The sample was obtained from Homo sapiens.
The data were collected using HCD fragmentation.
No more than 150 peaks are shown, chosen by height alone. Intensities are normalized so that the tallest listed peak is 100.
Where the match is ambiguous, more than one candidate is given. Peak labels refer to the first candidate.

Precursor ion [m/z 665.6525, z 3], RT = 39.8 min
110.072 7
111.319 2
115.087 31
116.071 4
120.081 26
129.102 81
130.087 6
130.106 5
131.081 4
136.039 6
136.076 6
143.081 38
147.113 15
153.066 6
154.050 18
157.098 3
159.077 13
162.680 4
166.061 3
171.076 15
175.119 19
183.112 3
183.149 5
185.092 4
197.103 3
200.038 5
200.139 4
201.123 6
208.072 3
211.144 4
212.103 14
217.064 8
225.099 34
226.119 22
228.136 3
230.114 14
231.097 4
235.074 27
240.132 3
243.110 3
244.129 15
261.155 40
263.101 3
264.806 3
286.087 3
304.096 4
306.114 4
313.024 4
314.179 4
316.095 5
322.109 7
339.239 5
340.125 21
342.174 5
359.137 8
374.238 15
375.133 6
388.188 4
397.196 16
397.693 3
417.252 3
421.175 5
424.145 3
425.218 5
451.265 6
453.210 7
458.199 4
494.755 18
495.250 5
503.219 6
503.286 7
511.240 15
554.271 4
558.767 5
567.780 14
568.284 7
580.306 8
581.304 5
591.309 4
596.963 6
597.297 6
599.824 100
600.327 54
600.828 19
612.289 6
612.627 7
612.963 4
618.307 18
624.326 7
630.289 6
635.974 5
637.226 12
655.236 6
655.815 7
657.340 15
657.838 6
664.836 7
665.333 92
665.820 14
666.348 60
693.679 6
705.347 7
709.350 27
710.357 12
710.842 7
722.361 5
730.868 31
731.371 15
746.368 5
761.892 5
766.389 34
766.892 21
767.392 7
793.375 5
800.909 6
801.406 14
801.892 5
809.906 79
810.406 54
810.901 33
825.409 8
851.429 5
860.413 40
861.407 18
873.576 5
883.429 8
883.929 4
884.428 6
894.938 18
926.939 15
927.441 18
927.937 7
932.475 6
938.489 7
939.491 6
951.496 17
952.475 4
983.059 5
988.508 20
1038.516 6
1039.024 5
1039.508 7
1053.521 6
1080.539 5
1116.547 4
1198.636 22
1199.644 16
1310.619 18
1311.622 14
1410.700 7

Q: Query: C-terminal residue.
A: Lysine, i.e. K.

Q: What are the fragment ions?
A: 147.113 y1; 261.155 y2; 131.081 y2²⁺; 374.238 y3; 503.286 y4; 618.307 y5; 746.368 y6; 860.413 y7; 988.508 y8; 494.755 y8²⁺; 1198.636 y10; 599.824 y10²⁺; 657.340 y11²⁺; 730.868 y12²⁺; 766.389 y13²⁺; 809.906 y14²⁺; 883.429 y15²⁺; 926.939 y16²⁺; 143.081 b2; 230.114 b3; 129.102 y1-H2O; 130.087 y1-NH3; 244.129 y2-NH3; 591.309 y10-NH3²⁺; 722.361 y12-NH3²⁺; 800.909 y14-H2O²⁺; 851.429 y15-CH4SO²⁺; 894.938 y16-CH4SO²⁺; 212.103 b3-H2O; 359.137 b4-H2O; 115.087 a2; 159.077 int. AS; 183.149 int. PL-CO; 200.139 int. IN-CO; 211.144 int. PL; 217.064 int. SM[+15.9949]-H2O; 228.136 int. IN; 235.074 int. SM[+15.9949]; 243.110 int. NQ; 263.101 int. FD; 304.096 int. SM[+15.9949]S-H2O; 306.114 int. ASM[+15.9949]; 322.109 int. SM[+15.9949]S; 339.239 int. PLK; 120.081 imm F; 130.106 y1-H2O 13C; 600.327 y10²⁺ 13C; 600.828 y10²⁺ 13C2; 657.838 y11²⁺ 13C; 731.371 y12²⁺ 13C; 766.892 y13²⁺ 13C; 767.392 y13²⁺ 13C2; 810.406 y14²⁺ 13C; 810.901 y14²⁺ 13C2; 883.929 y15²⁺ 13C; 884.428 y15²⁺ 13C2; 927.441 y16²⁺ 13C; 927.937 y16²⁺ 13C2; 1199.644 y10 13C

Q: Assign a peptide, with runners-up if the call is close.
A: AASM[+15.9949]SAFDPLKNQDEINK, 0.99

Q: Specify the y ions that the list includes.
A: y1, y2, y3, y4, y5, y6, y7, y8, y10, y11, y12, y13, y14, y15 and y16.

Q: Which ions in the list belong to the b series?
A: b2 and b3.

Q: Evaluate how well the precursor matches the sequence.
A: The m/z calculates to 665.6544, so the error is -2.9 ppm.

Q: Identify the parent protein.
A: Protein TFG (TFG, Q92734), residues 162 to 179.